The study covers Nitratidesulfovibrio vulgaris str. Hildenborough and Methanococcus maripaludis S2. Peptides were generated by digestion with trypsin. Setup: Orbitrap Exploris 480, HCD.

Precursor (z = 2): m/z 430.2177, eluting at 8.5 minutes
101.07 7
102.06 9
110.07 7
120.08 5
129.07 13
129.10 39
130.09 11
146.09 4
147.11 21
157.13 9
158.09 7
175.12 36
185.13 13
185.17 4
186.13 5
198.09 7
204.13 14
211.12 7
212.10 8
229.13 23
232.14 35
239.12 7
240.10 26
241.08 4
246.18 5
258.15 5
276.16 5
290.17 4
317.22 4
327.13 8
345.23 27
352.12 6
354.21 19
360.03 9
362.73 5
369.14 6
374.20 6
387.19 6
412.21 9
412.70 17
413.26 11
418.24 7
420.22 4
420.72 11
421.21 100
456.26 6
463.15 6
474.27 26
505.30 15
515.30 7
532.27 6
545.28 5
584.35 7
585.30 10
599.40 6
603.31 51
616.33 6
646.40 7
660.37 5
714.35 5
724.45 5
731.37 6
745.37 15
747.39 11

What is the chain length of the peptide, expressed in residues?
The peptide has 7 residues.

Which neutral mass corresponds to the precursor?
858.421 Da [(m/z − 1.00728) × 2].

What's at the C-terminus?
Arginine, written R.

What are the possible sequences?
#1 QQEELGR: 99%

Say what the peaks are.
101.07 [a1], 102.06 [Imm-E], 158.09 [y1-NH3], 175.12 [y1], 229.13 [a2], 232.14 [y2], 239.12 [b2-H2O], 240.10 [b2-NH3], 345.23 [y3], 421.21 [prec-H2O^2], 456.26 [y4-H2O], 474.27 [y4], 585.30 [y5-H2O], 603.31 [y5], 731.37 [y6]

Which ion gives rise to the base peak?
That's prec-H2O^2 at m/z 421.21, in other words the whole peptide after loss of water.

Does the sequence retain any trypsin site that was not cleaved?
None were missed.

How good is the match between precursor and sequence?
Compared with the calculated m/z (430.2170), the error amounts to +1.5 ppm.